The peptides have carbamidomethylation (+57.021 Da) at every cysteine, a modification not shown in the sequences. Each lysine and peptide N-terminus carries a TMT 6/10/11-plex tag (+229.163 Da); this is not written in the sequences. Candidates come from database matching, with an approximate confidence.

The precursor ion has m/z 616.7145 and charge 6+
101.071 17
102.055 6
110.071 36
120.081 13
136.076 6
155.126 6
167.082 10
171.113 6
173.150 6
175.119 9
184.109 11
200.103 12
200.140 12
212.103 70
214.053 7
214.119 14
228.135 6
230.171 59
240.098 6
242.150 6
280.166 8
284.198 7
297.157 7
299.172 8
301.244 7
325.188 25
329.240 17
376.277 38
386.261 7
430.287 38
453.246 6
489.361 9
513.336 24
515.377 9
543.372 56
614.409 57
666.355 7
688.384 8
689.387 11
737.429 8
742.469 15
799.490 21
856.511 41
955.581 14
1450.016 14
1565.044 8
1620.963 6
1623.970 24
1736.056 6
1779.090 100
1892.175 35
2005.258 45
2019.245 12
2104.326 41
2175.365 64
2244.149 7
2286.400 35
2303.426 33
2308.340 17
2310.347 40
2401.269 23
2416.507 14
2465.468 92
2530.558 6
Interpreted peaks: Q immonium at 101.071; E immonium at 102.055; H immonium at 110.071; int. AV at 171.113; int. PN-CO at 184.109; int. AQ at 200.103; int. NI-CO at 200.140; int. PN at 212.103; int. GGV at 214.119; int. NI at 228.135; cleaved tag at 230.171; int. IQ at 242.150; int. AVL at 284.198; int. QAV at 299.172; a1 at 301.244; int. LPN at 325.188; b1 at 329.240; y1 at 376.277; b2 at 430.287; int. PNIQ at 453.246; y2 at 513.336; a3 at 515.377; b3 at 543.372; b4 at 614.409; y4 at 737.429; b5 at 742.469; b6 at 799.490; b7 at 856.511; b8 at 955.581; y9 at 1779.090; y10 at 1892.175; y11 at 2005.258; y12 at 2104.326; y13 at 2175.365; y14-NH3 at 2286.400; y14 at 2303.426; y15 at 2416.507; y16 at 2530.558
Putative peptide: VTIAQGGVLPNIQAVLLPKKTESHHK
Chance of being right: 99%
Elemental formula: C157[13C]16H292N40[15N]4O43
Bonds covered: 19 of 25
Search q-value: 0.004

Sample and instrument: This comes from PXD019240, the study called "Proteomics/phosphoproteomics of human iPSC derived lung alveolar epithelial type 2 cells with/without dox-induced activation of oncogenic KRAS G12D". Source organism: Homo sapiens. Experimental condition: strain: iPSC line with NKX2-1 GFP and SFTPC tdTomato reporters; material: iPSC-derived alveolar epithelial type 2 cells; genotype: doxycycline-inducible KRAS G12D in AAVS1; extract: whole proteome; tmt mix: doxycycline vs vehicle. The proteins were cleaved with trypsin. Spectrometer: Q Exactive HF-X. Fragment peaks have been charge-reduced to 1+ wherever their charge could be determined.